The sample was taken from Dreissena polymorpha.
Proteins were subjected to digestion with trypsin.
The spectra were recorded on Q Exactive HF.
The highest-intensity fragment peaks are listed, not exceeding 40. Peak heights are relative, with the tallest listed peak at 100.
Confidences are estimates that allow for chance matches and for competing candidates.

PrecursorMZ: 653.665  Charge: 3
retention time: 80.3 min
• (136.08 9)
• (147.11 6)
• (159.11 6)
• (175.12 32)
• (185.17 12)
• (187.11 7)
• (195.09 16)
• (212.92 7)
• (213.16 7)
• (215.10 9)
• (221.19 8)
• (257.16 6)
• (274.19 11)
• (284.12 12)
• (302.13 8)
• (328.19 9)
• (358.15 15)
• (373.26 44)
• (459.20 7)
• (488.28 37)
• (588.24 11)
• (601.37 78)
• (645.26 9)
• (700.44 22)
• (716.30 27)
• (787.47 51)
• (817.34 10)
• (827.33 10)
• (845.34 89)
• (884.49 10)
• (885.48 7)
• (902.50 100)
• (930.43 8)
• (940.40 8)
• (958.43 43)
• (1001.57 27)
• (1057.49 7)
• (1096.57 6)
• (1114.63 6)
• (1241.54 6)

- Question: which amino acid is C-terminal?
  That is arginine (R).

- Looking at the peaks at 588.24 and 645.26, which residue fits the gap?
  The peaks are 57.02 apart, matching glycine (G) with residue mass 57.02.

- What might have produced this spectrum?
  1) GHYTEGAELVDSVLDVVR (very strong, 99%)

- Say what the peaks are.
    136.08 imm Y
  159.11 internal SV-CO
  175.12 y(1)
  185.17 internal LV-CO
  187.11 internal SV
  195.09 b(2)
  213.16 internal LV
  215.10 internal VD
  257.16 y(2)-NH3
  274.19 y(2)
  284.12 internal VDS-H2O
  302.13 internal VDS
  328.19 internal LVD
  358.15 b(3)
  373.26 y(3)
  459.20 b(4)
  488.28 y(4)
  588.24 b(5)
  601.37 y(5)
  645.26 b(6)
  700.44 y(6)
  716.30 b(7)
  787.47 y(7)
  817.34 a(8)
  827.33 b(8)-H2O
  845.34 b(8)
  884.49 y(8)-H2O
  885.48 y(8)-NH3
  902.50 y(8)
  930.43 a(9)
  958.43 b(9)
  1001.57 y(9)
  1057.49 b(10)
  1241.54 b(12)-H2O

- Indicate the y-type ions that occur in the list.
  y1, y2, y3, y4, y5, y6, y7, y8 and y9.

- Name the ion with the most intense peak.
  For m/z 902.50, the assignment is y(8): the last 8 residues (DSVLDVVR), charge 1+.

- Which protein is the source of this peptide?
  Tubulin beta chain (DPMN_143889, A0A9D4GEE6), residues 104 to 121 (shared; other genes: 7).

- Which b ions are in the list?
  b2, b3, b4, b5, b6, b7, b8, b9 and b10.